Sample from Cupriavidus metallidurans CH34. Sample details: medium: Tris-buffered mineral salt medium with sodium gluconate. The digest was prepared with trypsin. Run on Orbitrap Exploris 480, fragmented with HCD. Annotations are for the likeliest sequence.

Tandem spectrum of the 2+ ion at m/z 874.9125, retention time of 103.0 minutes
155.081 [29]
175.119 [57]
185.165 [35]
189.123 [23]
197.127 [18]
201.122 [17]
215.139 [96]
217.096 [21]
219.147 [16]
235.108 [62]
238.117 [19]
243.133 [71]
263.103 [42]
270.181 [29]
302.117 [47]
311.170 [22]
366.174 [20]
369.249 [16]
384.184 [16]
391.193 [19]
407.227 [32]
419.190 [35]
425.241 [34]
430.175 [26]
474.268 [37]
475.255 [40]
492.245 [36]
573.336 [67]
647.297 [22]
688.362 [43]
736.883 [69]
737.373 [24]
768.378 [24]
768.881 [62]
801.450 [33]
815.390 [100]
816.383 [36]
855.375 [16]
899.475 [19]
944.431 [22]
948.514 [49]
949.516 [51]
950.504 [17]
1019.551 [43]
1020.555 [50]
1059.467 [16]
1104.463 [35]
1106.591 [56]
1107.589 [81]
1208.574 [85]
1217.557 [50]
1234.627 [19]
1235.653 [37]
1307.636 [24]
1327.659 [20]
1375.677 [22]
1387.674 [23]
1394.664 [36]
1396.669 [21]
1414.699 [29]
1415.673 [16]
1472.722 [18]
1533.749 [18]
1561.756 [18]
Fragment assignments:
a2: 235.108
b2: 263.103
b4: 419.190
y5: 475.255
y7: 647.297
y9: 815.390
y10: 944.431
y11: 1104.463
y12: 1217.557
y14: 1387.674
Possible peptides:
* N(deam)FVGILC(cam)EPAGDAGAEK - confident, 98%
Molecular formula: C75H117N19O27S | Intensity explained: 19% | Bonds covered: 9 of 16 | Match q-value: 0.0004 | Neutral mass: 1747.810 Da | Order not shown by the fragments: N1-F2, P9-A10, G11-D12, A13-K17